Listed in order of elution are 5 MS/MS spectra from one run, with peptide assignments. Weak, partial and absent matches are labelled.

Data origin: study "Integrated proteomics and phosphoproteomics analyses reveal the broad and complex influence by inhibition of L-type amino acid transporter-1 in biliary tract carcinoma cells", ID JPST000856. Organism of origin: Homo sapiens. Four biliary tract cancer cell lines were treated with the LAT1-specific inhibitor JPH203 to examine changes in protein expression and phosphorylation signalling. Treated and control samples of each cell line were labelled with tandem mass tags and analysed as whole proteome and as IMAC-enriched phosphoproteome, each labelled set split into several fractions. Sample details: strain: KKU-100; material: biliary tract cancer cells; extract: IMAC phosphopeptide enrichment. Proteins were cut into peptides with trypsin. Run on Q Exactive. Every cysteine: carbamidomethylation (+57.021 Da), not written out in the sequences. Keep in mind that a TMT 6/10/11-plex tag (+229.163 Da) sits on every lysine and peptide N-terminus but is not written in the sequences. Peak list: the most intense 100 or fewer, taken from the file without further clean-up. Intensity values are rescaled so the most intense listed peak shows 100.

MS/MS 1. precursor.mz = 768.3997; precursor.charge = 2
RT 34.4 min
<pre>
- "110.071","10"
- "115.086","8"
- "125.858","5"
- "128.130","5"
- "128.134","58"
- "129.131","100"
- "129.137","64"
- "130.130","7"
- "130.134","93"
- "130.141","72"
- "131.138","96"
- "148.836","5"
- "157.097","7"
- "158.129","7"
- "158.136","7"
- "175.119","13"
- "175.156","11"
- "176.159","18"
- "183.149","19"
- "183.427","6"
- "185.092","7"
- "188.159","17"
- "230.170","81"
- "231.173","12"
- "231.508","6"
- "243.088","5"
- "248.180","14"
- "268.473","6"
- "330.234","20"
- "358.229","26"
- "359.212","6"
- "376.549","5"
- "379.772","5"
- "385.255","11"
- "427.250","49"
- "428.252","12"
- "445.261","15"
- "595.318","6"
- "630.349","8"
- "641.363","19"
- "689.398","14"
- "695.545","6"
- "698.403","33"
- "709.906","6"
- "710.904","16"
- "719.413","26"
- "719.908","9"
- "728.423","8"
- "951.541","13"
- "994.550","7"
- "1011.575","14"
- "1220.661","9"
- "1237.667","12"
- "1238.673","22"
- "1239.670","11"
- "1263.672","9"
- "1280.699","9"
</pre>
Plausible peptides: no reliable match

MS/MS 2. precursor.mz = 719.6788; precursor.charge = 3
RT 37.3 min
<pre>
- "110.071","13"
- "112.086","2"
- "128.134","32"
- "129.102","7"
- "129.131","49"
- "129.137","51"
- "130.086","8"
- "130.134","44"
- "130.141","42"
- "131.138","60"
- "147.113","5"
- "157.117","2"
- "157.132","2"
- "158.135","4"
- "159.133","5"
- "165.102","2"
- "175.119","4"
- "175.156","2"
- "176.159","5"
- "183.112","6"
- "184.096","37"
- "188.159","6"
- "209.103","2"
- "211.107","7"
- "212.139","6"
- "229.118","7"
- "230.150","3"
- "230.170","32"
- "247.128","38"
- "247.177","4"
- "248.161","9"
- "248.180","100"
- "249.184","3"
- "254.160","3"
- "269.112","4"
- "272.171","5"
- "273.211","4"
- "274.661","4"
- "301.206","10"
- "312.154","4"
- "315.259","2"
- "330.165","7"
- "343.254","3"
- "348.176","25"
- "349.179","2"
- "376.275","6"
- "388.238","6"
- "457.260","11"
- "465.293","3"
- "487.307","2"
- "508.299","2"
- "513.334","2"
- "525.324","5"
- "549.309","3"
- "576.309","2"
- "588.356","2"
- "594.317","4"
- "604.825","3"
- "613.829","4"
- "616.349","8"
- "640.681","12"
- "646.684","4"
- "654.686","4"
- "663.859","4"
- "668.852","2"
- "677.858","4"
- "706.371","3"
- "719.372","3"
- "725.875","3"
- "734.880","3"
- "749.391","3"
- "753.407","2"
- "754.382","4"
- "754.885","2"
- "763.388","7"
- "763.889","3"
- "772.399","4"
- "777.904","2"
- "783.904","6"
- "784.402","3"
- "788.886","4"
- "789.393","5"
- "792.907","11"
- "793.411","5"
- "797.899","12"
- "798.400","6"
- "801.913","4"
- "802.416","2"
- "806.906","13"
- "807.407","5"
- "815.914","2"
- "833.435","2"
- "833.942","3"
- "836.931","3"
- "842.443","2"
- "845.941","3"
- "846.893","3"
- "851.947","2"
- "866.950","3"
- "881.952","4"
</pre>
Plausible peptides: no peptide assigned

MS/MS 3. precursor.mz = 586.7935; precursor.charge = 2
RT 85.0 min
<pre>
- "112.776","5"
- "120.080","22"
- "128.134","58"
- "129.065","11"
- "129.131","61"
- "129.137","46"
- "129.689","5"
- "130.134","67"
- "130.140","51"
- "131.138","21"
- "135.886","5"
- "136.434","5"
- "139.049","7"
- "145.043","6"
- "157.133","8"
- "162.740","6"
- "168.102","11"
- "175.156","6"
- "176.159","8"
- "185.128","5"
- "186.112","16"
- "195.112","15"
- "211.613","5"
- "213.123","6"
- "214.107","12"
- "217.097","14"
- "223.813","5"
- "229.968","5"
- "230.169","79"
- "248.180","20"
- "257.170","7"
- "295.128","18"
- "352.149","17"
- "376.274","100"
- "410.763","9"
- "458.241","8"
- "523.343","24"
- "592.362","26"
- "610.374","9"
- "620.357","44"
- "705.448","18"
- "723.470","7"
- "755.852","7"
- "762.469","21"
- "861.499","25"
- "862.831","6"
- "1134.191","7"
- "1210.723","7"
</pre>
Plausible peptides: no confident match

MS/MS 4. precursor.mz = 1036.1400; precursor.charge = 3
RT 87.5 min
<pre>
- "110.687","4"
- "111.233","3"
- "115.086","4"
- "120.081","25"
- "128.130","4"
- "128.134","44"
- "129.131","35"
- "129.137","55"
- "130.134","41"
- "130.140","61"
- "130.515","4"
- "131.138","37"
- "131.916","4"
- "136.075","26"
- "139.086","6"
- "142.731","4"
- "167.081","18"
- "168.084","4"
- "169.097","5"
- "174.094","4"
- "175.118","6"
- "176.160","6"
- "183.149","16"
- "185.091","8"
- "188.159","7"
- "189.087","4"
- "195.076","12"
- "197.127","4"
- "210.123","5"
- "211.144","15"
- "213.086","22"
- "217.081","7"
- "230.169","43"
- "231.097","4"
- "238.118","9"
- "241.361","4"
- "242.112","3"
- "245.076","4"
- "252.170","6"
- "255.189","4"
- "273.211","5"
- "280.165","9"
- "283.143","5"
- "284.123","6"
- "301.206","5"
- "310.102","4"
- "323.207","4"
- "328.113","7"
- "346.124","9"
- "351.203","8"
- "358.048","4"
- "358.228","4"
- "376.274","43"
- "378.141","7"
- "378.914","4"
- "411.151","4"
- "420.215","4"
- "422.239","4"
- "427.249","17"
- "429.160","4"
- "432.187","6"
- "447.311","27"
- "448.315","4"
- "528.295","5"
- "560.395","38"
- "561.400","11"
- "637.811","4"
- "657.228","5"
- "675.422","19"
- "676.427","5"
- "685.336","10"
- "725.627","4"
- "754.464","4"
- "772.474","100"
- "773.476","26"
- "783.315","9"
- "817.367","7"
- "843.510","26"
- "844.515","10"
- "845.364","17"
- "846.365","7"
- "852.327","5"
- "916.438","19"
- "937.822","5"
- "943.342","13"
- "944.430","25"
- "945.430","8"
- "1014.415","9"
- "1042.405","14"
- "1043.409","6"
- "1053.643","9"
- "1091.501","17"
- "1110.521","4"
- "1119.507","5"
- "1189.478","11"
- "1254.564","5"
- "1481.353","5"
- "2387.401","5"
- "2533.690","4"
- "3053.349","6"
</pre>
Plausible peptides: not identified

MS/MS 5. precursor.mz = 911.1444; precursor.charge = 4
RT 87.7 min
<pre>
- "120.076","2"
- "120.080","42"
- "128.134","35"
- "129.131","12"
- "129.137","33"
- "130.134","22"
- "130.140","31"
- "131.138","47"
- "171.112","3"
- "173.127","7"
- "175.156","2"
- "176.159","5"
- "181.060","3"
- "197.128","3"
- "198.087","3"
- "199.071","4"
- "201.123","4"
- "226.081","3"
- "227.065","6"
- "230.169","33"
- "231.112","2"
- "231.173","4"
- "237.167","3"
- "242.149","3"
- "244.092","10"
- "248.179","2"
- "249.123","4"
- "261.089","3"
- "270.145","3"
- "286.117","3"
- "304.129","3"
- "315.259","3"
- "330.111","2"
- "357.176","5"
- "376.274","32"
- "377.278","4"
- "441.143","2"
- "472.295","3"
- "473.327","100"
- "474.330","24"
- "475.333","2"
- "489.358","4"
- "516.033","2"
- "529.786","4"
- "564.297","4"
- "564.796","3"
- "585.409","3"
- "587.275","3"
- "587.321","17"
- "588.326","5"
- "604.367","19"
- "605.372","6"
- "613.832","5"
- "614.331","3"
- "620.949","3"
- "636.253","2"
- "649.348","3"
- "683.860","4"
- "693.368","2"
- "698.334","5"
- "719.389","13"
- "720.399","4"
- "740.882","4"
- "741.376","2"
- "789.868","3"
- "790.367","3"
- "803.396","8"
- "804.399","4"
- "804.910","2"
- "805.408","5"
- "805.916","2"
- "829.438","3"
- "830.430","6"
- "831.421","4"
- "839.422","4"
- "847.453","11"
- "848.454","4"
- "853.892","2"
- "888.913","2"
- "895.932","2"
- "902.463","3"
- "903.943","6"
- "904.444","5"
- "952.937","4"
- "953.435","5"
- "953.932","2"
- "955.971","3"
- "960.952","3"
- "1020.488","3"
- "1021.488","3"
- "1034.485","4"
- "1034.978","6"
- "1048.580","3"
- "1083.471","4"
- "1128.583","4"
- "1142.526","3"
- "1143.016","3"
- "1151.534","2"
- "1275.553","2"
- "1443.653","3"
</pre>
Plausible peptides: unassigned